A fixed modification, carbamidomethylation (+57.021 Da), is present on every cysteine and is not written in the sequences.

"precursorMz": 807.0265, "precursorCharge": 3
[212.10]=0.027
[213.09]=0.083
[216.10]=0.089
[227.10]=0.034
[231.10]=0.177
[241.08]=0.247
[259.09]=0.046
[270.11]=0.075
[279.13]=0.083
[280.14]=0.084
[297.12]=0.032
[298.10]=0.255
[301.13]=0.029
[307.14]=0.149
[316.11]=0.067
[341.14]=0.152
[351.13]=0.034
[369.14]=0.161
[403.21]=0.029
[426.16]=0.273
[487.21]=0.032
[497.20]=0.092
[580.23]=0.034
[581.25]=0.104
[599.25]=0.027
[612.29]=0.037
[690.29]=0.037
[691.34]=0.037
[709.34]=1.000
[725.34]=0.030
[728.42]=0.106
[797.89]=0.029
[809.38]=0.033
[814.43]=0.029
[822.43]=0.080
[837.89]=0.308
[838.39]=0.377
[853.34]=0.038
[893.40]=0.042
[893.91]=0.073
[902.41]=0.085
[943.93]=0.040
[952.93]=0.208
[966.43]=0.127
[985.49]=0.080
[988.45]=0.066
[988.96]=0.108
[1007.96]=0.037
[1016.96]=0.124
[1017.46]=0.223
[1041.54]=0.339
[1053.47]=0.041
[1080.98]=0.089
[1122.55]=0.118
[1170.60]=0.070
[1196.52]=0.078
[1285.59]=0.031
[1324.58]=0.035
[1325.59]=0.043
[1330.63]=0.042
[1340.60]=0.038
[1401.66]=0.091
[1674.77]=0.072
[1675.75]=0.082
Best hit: EEGAGATEPEYYHYIPPAHCK (99%)
Modified residues: only the fixed ones
Formula: C108H151N27O35S
Precursor error: -0.4 ppm
Share of listed intensity explained: 63%
Protein match: G patch domain-containing protein 8 (GPATCH8, Q9UKJ3)
Protein positions: 383-403
Precursor neutral mass: 2418.058 Da
Peak identities: 709.34: y6 | 838.39: y13++ 13C | 837.89: y13++ | 426.16: b5-H2O | 298.10: b3-H2O | 241.08: b2-H2O | 1017.46: y17++ 13C | 231.10: a2 | 369.14: b4-H2O | 307.14: y2 | 1016.96: y17++ | 1122.55: y9 | 497.20: b6-H2O | 1080.98: y19++ | 902.41: y14++ | 822.43: y7 | 985.49: y8 | 893.91: y14-NH3++ | 1674.77: y13 | 316.11: b3 | 259.09: b2 | 893.40: y14-H2O++ | 853.34: int PEYYHY | 612.29: y5 | 1007.96: y17-H2O++ | 690.29: int PEYYH | 227.10: int EP | 301.13: int YH | 403.21: y7-NH3++

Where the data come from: The sample was sourced from Homo sapiens. Experimental condition: strain: K562; treatment: none (nuclear proteome); extract: nuclear extract, FASP digest; method: label-free, SAX fractionation; fraction: SAX pH 5. The enzyme used for digestion was trypsin. For these spectra the fragmentation method was HCD.